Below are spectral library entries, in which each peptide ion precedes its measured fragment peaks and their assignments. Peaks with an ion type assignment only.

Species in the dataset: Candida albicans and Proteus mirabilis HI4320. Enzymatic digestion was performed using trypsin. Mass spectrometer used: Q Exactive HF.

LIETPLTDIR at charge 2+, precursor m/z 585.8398
158.092: 105 (y1-NH3+)
175.119: 388 (y1+)
199.180: 999 (a2+)
201.123: 336 (int. DI-CO)
215.138: 78 (int. LT)
227.176: 318 (b2+)
229.118: 104 (int. DI)
243.133: 88 (int. IE)
288.202: 972 (y2+)
427.215: 87 (int. PLTD)
504.281: 85 (y4+)
617.359: 93 (y5+)
714.414: 483 (y6+)
815.458: 167 (y7+)
944.503: 390 (y8+)
Posterior probability: 99%

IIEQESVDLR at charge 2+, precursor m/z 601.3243
158.093: 82 (y1-NH3+)
175.119: 338 (y1+)
199.181: 661 (a2+)
201.123: 60 (int. DL-CO)
215.139: 67 (int. IE-CO)
227.175: 168 (b2+)
229.118: 56 (int. DL)
240.098: 162 (int. EQ-H2O)
243.135: 50 (int. IE)
258.109: 53 (int. EQ)
271.177: 62 (y2-NH3+)
288.203: 999 (y2+)
403.232: 138 (y3+)
502.298: 58 (y4+)
589.331: 220 (y5+)
718.373: 171 (y6+)
829.414: 93 (y7-NH3+)
846.433: 204 (y7+)
957.458: 74 (y8-H2O+)
975.476: 368 (y8+)
1088.548: 63 (y9+)
Posterior probability: 99%

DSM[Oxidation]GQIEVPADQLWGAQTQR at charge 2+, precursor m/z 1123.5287
159.092: 62 (imm(W))
175.119: 173 (y1+)
186.087: 87 (int. GQ)
235.076: 105 (int. SM[Oxidation])
332.091: 180 (b3-H2O+)
333.123: 216 (int. M[Oxidation]GQ)
350.101: 142 (b3+)
404.223: 111 (y3+)
407.119: 70 (b4+)
420.155: 102 (int. SM[Oxidation]GQ)
428.215: 80 (int. GQIE)
471.184: 79 (b5-CH4SO+)
515.250: 62 (y4-NH3+)
517.169: 124 (b5-H2O+)
518.148: 66 (b5-NH3+)
532.284: 97 (y4+)
535.182: 210 (b5+)
603.328: 65 (y5+)
630.254: 63 (b6-H2O+)
648.274: 120 (b6+)
660.338: 263 (y6+)
760.279: 76 (b7-NH3+)
777.317: 81 (b7+)
846.427: 146 (y7+)
1087.559: 248 (y9+)
1352.676: 66 (y12-H2O+)
1370.681: 999 (y12+)
1469.769: 244 (y13+)
1598.782: 156 (y14+)
Posterior probability: 99%

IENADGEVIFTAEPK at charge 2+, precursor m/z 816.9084
120.081: 464 (imm(F))
129.102: 476 (y1-H2O+)
130.086: 219 (y1-NH3+)
147.113: 292 (y1+)
158.093: 208 (int. NA-CO)
173.092: 116 (int. TA)
185.165: 147 (int. VI-CO)
186.088: 326 (int. NA)
187.071: 126 (int. AD)
201.086: 98 (int. AE)
213.161: 126 (int. VI)
215.139: 686 (a2+)
226.083: 215 (int. EN-H2O)
226.154: 112 (y2-H2O+)
243.133: 551 (b2+)
244.093: 156 (int. EN)
244.165: 999 (y2+)
286.141: 161 (int. GEV)
302.098: 160 (int. DGE)
355.198: 287 (y3-H2O+)
357.177: 203 (b3+)
401.166: 108 (int. DGEV)
444.244: 173 (y4+)
545.292: 286 (y5+)
692.361: 279 (y6+)
805.444: 275 (y7+)
904.512: 166 (y8+)
Posterior probability: 99%

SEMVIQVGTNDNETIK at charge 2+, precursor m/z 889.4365
129.102: 216 (y1-H2O+)
147.113: 226 (y1+)
189.087: 185 (a2+)
217.081: 999 (b2+)
348.122: 743 (b3+)
361.244: 112 (y3+)
419.196: 176 (a4+)
447.191: 315 (b4+)
719.355: 110 (y6+)
991.466: 281 (y9+)
1090.528: 153 (y10+)
Posterior probability: 99%